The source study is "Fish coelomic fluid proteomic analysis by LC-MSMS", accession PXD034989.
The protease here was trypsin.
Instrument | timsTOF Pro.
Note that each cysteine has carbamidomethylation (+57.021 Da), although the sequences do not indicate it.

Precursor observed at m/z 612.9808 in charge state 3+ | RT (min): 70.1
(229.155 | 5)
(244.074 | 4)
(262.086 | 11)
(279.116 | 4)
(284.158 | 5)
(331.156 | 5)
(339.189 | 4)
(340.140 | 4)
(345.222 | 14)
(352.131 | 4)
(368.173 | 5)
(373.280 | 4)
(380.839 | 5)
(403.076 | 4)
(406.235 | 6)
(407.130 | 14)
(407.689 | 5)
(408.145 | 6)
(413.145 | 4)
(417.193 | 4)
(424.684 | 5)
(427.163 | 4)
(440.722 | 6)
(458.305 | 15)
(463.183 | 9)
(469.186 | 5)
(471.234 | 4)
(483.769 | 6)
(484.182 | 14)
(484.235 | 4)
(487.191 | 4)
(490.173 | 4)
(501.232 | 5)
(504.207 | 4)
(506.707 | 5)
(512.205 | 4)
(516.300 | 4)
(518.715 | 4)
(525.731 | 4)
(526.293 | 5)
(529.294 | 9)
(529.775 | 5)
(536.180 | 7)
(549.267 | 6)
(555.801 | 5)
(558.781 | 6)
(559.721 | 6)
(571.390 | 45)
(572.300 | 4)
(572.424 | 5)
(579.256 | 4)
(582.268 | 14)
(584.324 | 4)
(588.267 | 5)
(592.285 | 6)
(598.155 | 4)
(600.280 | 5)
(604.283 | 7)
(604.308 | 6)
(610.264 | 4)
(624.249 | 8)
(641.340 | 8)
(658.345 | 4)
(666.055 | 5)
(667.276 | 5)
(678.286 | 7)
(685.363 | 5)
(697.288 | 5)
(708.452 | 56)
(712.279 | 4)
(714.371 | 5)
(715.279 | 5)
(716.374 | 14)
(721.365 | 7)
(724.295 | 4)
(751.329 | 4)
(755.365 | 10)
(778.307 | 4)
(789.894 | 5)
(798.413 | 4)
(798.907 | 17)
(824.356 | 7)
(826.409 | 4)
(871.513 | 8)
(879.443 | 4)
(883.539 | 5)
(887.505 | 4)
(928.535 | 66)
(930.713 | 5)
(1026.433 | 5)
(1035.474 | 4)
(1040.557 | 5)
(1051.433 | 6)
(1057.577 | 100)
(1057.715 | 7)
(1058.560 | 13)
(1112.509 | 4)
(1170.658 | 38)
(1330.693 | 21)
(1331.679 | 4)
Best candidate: IEYTCIEGYHLIGIR (99%)
Mods: only the fixed ones
Theoretical neutral mass: 1835.9240 Da
Error: -1.9 ppm
Bond coverage: 10 of 14
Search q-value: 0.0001
Order not shown by the fragments: I1-Y3, G13-R15
Marked peaks: 244.07 [int TC-18], 262.09 [int TC], 345.22 [y3], 458.31 [y4], 471.23 [int GYHL], 487.19 [int EGYH], 529.29 [y9^2+], 571.39 [y5], 667.28 [b5], 708.45 [y6], 716.37 [y12^2+], 871.51 [y7], 928.54 [y8], 1040.56 [y9-17], 1057.58 [y9], 1170.66 [y10], 1330.69 [y11]